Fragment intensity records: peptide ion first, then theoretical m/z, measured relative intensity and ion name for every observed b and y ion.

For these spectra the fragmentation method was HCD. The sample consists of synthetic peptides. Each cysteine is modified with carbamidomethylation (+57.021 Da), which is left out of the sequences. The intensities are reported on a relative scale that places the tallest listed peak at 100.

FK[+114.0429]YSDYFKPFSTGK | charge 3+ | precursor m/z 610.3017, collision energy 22
720.3457: 100 y12^2
636.3351: 50 y6
537.7845: 29 y9^2
1065.4677: 28 b7
390.2136: 21 b2
755.3359: 18 b5
638.8140: 15 y11^2
841.8961: 14 b13^2
841.4147: 12 y13^2
918.3992: 10 b6
764.4301: 7 y7
595.2980: 6 y10^2
318.6712: 5 y6^2
382.7187: 5 y7^2
553.2769: 4 b3
147.1128: 3 y1
204.1343: 3 y2
813.3854: 3 b12^2
911.4985: 3 y8
539.2824: 2 y5

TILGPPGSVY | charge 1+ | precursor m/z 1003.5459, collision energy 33
619.3086: 100 y6
676.3301: 19 y7
522.2559: 13 y5
215.1390: 4 b2
789.4141: 4 y8
723.4036: 3 b8
385.2445: 2 b4
636.3715: 2 b7
822.4720: 2 b9
482.2973: 1 b5

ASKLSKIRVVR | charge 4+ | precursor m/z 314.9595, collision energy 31
485.8297: 100 y8^2
400.2554: 43 b4
429.2876: 41 y7^2
175.1190: 19 y1
321.7241: 8 y5^2
385.7716: 7 y6^2
395.9312: 7 y10^3
366.9205: 4 y9^3
549.8771: 4 y9^2
361.5730: 3 b10^3
373.2558: 2 y3
265.1821: 1 y4^2
274.1874: 1 y2

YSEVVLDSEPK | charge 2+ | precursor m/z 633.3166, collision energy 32
787.4196: 100 y7
244.1656: 93 y2
688.3512: 84 y6
886.4880: 49 y8
380.1452: 42 b3
575.2672: 41 y5
1015.5306: 41 y9
251.1026: 39 b2
460.2402: 38 y4
1102.5626: 36 y10
479.2137: 23 b4
147.1128: 8 y1
373.2082: 5 y3
578.2820: 3 b5
394.2134: 2 y7^2

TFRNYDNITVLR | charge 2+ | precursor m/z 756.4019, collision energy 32
715.4461: 100 y6
175.1190: 86 y1
797.3577: 86 b6
1107.5793: 43 y9
830.4730: 14 y7
911.4006: 14 b7
993.5364: 14 y8
1337.6848: 14 b11

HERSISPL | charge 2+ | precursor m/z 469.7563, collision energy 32
229.1547: 100 y2
710.3580: 50 b6
355.6826: 30 b6^2
801.4465: 30 y7
404.2090: 20 b7^2
623.3260: 16 b5
672.4039: 13 y6
316.1867: 12 y3
255.6246: 8 b4^2
510.2419: 7 b4
132.1019: 6 y1
267.1088: 6 b2
423.2099: 6 b3
312.1666: 5 b5^2

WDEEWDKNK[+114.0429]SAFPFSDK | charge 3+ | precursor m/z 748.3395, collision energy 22
971.4525: 100 y15^2
898.4305: 75 y8
1028.9659: 73 y16^2
593.2930: 65 y5
842.4099: 65 y13^2
673.2940: 50 b9^2
749.3702: 50 y12^2
740.3614: 48 y6
302.1135: 41 b2
906.9312: 41 y14^2
811.3985: 37 y7
691.8568: 30 y11^2
752.3286: 30 b11^2
825.8628: 29 b12^2
560.1987: 23 b4
716.8101: 19 b10^2
431.1561: 16 b3
627.8093: 12 y10^2
570.7878: 11 y9^2
349.1718: 9 y3
1048.9529: 9 b16^2
147.1128: 8 y1
746.2780: 7 b5
1103.4429: 7 b8
861.3050: 6 b6
262.1397: 4 y2
297.1501: 4 y5^2
1140.5684: 4 y9
370.6843: 3 y6^2
496.2402: 3 y4
947.9234: 3 b14^2
1254.6113: 3 y10
449.7189: 2 y8^2

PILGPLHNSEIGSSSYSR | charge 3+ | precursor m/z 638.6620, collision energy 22
852.4210: 100 y16^2
795.8790: 30 y15^2
743.3318: 27 y7
211.1441: 23 b2
529.7851: 22 b10^2
586.3271: 20 b11^2
767.3682: 13 y14^2
908.9630: 10 y17^2
856.4159: 9 y8
686.3104: 7 y6
1058.5629: 7 b10
324.2282: 6 b3
614.8379: 6 b12^2
658.3539: 6 b13^2
662.2998: 5 y12^2
512.2463: 4 y4
599.2784: 4 y5
1072.4906: 4 y10
364.7263: 2 b7^2
381.2496: 2 b4
465.2638: 2 b9^2
985.4585: 2 y9
1186.5334: 2 y11
421.7478: 1 b8^2

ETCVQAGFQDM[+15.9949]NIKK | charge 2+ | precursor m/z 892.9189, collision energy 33
1096.5455: 100 y9
1167.5826: 85 y10
391.1282: 73 b3
892.4557: 53 y7
1295.6412: 40 y11
275.2078: 35 y2
490.1966: 32 b4
649.3702: 27 y5
1039.5240: 24 y8
618.2552: 17 b5
764.3971: 17 y6
1394.7097: 17 y12
147.1128: 14 y1
502.3347: 12 y4
777.8738: 12 y13^2
689.2923: 10 b6
697.8585: 9 y12^2
231.0975: 8 b2
388.2918: 8 y3
648.3243: 4 y11^2
1021.4407: 4 b9

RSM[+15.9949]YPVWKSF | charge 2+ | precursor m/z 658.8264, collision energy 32
750.3604: 100 b6
936.4396: 63 b7
554.2391: 26 b4
576.2869: 26 b9^2
381.2133: 23 y3
567.2925: 17 y4
253.1183: 13 y2
166.0863: 10 y1
1064.5345: 6 b8
326.1496: 5 b5^2
391.1758: 5 b3
468.7234: 4 b7^2
651.2919: 2 b5
763.4138: 2 y6

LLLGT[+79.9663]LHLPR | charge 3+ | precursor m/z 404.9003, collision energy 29
522.3147: 100 y4
272.1717: 61 y2
385.2558: 57 y3
227.1754: 46 b2
493.7628: 35 y8^2
635.3987: 30 y5
261.6610: 26 y4^2
318.2030: 14 y5^2
175.1190: 11 y1
437.2208: 9 y7^2
550.3048: 8 y9^2
873.4342: 6 y7

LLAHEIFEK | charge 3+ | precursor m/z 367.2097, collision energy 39
147.1128: 100 y1
423.2238: 74 y3
276.1554: 42 y2
401.7083: 36 y6^2
536.3079: 29 y4
665.3505: 24 y5
564.3140: 17 b5
437.2269: 5 y7^2
802.4094: 5 y6
227.1754: 4 b2
435.2714: 4 b4
873.4465: 2 y7

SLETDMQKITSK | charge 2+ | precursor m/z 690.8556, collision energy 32
201.1234: 100 b2
1051.5452: 63 y9
1180.5878: 54 y10
335.1925: 46 y3
590.7975: 43 y10^2
234.1448: 37 y2
950.4976: 37 y8
835.4706: 34 y7
330.1660: 28 b3
526.2762: 27 y9^2
576.3715: 26 y5
147.1128: 25 y1
448.2766: 23 y4
704.4301: 20 y6
1046.5187: 13 b9
546.2406: 11 b5
647.3396: 10 y11^2
475.7524: 8 y8^2
418.2390: 7 y7^2
431.2137: 6 b4
805.3397: 5 b7
1147.5664: 5 b10
677.2811: 4 b6
1234.5984: 2 b11

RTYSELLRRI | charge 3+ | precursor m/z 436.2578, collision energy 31
637.2940: 100 b5
335.7398: 64 y5^2
575.8326: 45 y9^2
279.1977: 42 y4^2
508.2514: 38 b4
421.2194: 29 b3
525.3087: 24 y8^2
510.2853: 19 b8^2
750.3781: 15 b6
288.2030: 12 y2
258.1561: 8 b2
443.7771: 7 y7^2
222.6557: 4 y3^2
557.3882: 3 y4
132.1019: 2 y1
319.1506: 2 b5^2
400.2610: 2 y6^2
588.3358: 2 b9^2
863.4622: 2 b7